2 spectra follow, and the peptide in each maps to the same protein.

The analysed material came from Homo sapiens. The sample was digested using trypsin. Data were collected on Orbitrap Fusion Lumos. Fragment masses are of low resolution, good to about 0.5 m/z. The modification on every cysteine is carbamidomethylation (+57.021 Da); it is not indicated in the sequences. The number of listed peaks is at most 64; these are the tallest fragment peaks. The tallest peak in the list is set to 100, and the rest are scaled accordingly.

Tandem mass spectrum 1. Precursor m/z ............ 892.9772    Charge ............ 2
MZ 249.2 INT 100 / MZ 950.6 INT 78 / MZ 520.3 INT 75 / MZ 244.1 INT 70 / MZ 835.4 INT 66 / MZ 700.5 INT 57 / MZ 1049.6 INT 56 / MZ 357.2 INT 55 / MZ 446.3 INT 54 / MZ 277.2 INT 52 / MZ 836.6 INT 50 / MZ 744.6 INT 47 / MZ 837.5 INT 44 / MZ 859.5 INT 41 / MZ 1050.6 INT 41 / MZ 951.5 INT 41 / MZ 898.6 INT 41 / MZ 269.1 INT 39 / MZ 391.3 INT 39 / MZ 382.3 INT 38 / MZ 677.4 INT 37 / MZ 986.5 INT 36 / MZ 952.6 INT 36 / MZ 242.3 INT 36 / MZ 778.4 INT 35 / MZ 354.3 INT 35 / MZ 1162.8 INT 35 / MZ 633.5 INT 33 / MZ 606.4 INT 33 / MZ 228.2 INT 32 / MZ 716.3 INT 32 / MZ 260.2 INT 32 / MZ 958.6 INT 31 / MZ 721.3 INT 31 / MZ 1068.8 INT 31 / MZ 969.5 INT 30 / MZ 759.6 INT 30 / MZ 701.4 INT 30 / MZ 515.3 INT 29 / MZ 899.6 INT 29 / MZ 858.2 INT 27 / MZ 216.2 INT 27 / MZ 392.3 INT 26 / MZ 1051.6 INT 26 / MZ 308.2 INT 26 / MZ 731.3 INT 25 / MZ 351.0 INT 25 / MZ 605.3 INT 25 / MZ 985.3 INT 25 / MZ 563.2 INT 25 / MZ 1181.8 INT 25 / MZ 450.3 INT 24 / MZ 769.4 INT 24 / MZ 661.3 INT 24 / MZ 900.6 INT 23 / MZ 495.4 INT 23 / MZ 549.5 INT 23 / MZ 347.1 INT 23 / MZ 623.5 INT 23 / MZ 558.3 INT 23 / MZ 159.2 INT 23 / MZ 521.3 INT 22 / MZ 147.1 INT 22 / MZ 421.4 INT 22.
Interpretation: KPGNILLVDGTACGEIK (90%)
Assignments:
MZ 249.2 INT 100 ? / MZ 950.6 INT 78 b9 or y9 / MZ 520.3 INT 75 ? / MZ 244.1 INT 70 ? / MZ 835.4 INT 66 y8 / MZ 700.5 INT 57 ? / MZ 1049.6 INT 56 y10 / MZ 357.2 INT 55 ? / MZ 446.3 INT 54 y4 / MZ 277.2 INT 52 ? / MZ 836.6 INT 50 ? / MZ 744.6 INT 47 ? / MZ 837.5 INT 44 ? / MZ 859.5 INT 41 ? / MZ 1050.6 INT 41 y10+i / MZ 951.5 INT 41 ? / MZ 898.6 INT 41 ? / MZ 269.1 INT 39 ? / MZ 391.3 INT 39 ? / MZ 382.3 INT 38 ? / MZ 677.4 INT 37 y6 / MZ 986.5 INT 36 ? / MZ 952.6 INT 36 ? / MZ 242.3 INT 36 y2-H2O / MZ 778.4 INT 35 y7 / MZ 354.3 INT 35 ? / MZ 1162.8 INT 35 y11 / MZ 633.5 INT 33 ? / MZ 606.4 INT 33 y5 or b6-NH3 / MZ 228.2 INT 32 ? / MZ 716.3 INT 32 ? / MZ 260.2 INT 32 y2 / MZ 958.6 INT 31 ? / MZ 721.3 INT 31 ? / MZ 1068.8 INT 31 ? / MZ 969.5 INT 30 ? / MZ 759.6 INT 30 ? / MZ 701.4 INT 30 ? / MZ 515.3 INT 29 ? / MZ 899.6 INT 29 ? / MZ 858.2 INT 27 ? / MZ 216.2 INT 27 ? / MZ 392.3 INT 26 ? / MZ 1051.6 INT 26 ? / MZ 308.2 INT 26 ? / MZ 731.3 INT 25 ? / MZ 351.0 INT 25 ? / MZ 605.3 INT 25 b6-H2O / MZ 985.3 INT 25 ? / MZ 563.2 INT 25 ? / MZ 1181.8 INT 25 ? / MZ 450.3 INT 24 ? / MZ 769.4 INT 24 ? / MZ 661.3 INT 24 ? / MZ 900.6 INT 23 ? / MZ 495.4 INT 23 ? / MZ 549.5 INT 23 ? / MZ 347.1 INT 23 ? / MZ 623.5 INT 23 b6 / MZ 558.3 INT 23 ? / MZ 159.2 INT 23 ? / MZ 521.3 INT 22 ? / MZ 147.1 INT 22 y1 / MZ 421.4 INT 22 ?.

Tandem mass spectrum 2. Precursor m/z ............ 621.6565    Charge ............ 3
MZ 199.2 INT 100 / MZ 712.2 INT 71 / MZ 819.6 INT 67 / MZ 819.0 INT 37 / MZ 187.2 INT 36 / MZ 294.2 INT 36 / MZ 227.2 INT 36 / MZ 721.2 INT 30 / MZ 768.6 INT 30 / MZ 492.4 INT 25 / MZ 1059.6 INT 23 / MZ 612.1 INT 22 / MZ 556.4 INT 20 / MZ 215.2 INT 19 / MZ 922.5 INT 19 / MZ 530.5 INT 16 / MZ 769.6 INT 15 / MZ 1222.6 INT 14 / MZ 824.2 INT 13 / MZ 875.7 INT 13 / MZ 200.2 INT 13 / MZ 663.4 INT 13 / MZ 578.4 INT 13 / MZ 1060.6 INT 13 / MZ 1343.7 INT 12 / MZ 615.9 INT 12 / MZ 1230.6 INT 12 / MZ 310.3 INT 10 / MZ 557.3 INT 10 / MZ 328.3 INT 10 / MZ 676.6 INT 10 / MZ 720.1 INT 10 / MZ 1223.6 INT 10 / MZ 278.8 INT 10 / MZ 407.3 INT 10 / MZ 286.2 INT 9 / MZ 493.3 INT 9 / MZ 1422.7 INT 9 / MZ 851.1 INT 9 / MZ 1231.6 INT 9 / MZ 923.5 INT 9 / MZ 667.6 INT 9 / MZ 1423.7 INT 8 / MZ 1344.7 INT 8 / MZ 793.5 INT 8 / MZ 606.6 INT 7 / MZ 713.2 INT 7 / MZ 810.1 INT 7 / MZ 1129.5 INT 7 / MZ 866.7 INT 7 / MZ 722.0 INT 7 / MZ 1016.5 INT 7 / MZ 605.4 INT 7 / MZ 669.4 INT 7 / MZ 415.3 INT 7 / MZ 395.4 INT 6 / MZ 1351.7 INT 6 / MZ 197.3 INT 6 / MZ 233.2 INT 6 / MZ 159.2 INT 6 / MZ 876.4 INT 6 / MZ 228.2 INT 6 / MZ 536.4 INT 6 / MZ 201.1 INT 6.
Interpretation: LLTLAEYHEQEEIFK (99%)
Assignments:
MZ 199.2 INT 100 a2 / MZ 712.2 INT 71 y11^2 / MZ 819.6 INT 67 ? / MZ 819.0 INT 37 y13^2 / MZ 187.2 INT 36 ? / MZ 294.2 INT 36 y2 / MZ 227.2 INT 36 b2 / MZ 721.2 INT 30 ? / MZ 768.6 INT 30 y12^2 / MZ 492.4 INT 25 ? / MZ 1059.6 INT 23 y8 / MZ 612.1 INT 22 y9^2 / MZ 556.4 INT 20 ? / MZ 215.2 INT 19 ? / MZ 922.5 INT 19 y7 / MZ 530.5 INT 16 y8^2 / MZ 769.6 INT 15 ? / MZ 1222.6 INT 14 y9 / MZ 824.2 INT 13 ? / MZ 875.7 INT 13 y14^2 / MZ 200.2 INT 13 ? / MZ 663.4 INT 13 ? / MZ 578.4 INT 13 ? / MZ 1060.6 INT 13 y8+i / MZ 1343.7 INT 12 ? / MZ 615.9 INT 12 p-H2O^3 / MZ 1230.6 INT 12 ? / MZ 310.3 INT 10 b3-H2O / MZ 557.3 INT 10 ? / MZ 328.3 INT 10 b3 / MZ 676.6 INT 10 y10^2 / MZ 720.1 INT 10 b12-H2O^2 / MZ 1223.6 INT 10 y9+i / MZ 278.8 INT 10 ? / MZ 407.3 INT 10 y3 / MZ 286.2 INT 9 ? / MZ 493.3 INT 9 ? / MZ 1422.7 INT 9 y11 / MZ 851.1 INT 9 ? / MZ 1231.6 INT 9 ? / MZ 923.5 INT 9 y7+i / MZ 667.6 INT 9 ? / MZ 1423.7 INT 8 y11+i / MZ 1344.7 INT 8 ? / MZ 793.5 INT 8 y6 / MZ 606.6 INT 7 ? / MZ 713.2 INT 7 ? / MZ 810.1 INT 7 y13-H2O^2 / MZ 1129.5 INT 7 ? / MZ 866.7 INT 7 ? / MZ 722.0 INT 7 ? / MZ 1016.5 INT 7 ? / MZ 605.4 INT 7 ? / MZ 669.4 INT 7 ? / MZ 415.3 INT 7 ? / MZ 395.4 INT 6 ? / MZ 1351.7 INT 6 y10 / MZ 197.3 INT 6 ? / MZ 233.2 INT 6 ? / MZ 159.2 INT 6 ? / MZ 876.4 INT 6 ? / MZ 228.2 INT 6 ? / MZ 536.4 INT 6 y4 / MZ 201.1 INT 6 ?.

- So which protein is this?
  Serine/threonine-protein kinase tousled-like 1 (TLK1, Q9UKI8).

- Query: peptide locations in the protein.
  LLTLAEYHEQEEIFK (390-404), KPGNILLVDGTACGEIK (588-604).

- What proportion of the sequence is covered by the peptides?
  Together they cover 32 out of 766 residues (4%).